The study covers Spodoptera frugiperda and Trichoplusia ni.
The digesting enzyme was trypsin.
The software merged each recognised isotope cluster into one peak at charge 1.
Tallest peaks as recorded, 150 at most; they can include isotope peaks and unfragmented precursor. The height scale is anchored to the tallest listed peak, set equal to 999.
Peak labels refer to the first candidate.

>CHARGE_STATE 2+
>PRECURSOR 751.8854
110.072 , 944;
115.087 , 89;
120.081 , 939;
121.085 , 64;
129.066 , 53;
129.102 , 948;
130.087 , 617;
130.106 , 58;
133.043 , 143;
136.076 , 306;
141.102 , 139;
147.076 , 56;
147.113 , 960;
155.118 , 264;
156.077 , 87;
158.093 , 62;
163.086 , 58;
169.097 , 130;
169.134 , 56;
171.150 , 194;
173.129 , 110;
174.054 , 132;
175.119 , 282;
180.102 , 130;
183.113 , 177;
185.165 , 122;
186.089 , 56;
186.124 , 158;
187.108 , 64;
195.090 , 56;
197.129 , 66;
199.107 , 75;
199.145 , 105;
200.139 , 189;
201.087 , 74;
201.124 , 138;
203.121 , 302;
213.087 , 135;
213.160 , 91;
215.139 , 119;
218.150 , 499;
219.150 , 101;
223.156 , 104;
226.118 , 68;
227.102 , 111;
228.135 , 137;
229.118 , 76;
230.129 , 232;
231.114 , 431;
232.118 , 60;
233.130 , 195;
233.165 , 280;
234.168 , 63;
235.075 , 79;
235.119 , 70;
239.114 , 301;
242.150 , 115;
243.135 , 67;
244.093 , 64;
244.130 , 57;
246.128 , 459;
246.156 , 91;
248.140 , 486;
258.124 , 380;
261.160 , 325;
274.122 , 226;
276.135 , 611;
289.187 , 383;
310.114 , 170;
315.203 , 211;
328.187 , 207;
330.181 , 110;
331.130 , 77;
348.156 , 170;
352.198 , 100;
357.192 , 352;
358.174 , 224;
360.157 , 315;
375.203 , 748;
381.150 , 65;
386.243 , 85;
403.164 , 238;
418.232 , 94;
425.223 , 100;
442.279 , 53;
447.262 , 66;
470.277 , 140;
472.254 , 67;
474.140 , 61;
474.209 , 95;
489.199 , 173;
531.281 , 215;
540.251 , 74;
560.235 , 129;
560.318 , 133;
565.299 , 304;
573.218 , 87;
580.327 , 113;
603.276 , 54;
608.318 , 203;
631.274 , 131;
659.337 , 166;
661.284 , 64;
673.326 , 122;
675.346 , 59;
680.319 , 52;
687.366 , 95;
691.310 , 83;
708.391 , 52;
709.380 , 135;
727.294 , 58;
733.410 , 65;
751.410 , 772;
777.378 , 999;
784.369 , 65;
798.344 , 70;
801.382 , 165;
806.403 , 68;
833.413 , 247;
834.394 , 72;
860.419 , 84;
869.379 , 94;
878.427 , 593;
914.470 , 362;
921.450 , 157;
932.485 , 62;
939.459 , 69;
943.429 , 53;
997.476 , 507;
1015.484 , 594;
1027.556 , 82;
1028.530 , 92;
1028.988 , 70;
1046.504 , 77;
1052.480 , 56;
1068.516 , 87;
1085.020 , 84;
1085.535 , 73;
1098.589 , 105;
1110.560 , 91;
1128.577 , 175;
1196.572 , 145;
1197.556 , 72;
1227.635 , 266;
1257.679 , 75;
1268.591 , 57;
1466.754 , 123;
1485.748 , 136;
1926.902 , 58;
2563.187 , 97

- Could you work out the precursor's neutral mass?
  Subtract 1.00728 from the m/z and multiply the result by 2: 1501.756 Da.

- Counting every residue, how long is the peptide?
  13 residues.

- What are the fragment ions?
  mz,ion
147.11,y1 +K
218.15,y2 +A
289.19,y3 +A
418.23,y4 +E
565.30,y5 +F
680.32,y6 +D
777.38,y7 +P
878.43,y8 +T
1015.48,y9 +H
1128.58,y10 +I
1227.64,y11 +V
276.14,b2 +QF
375.20,b3 +V
1085.54,b9
129.10,y1-H2O
130.09,y1-NH3
200.14,y2-H2O
201.12,y2-NH3
860.42,y8-H2O
997.48,y9-H2O
1110.56,y10-H2O
258.12,b2-H2O
357.19,b3-H2O
358.17,b3-NH3
470.28,b4-H2O
608.32,b5-NH3
708.39,b6-H2O
921.45,b8-NH3
1068.52,b9-NH3
1196.57,b10-H2O
1197.56,b10-NH3
1268.59,b11-NH3
248.14,a2
185.17,int VI-CO
199.11,int TP
201.09,int EA
213.09,int PD
213.16,int VI
239.11,int HT
348.16,int FEA
352.20,int IHT
360.16,int PDF
489.20,int PDFE
560.24,int PDFEA
631.27,int PDFEAA
110.07,imm H
120.08,imm F
121.09,imm F M+1
130.11,y1-H2O M+1

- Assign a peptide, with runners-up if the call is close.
  QFVIHTPDFEAAK
Confidence: confident, 99%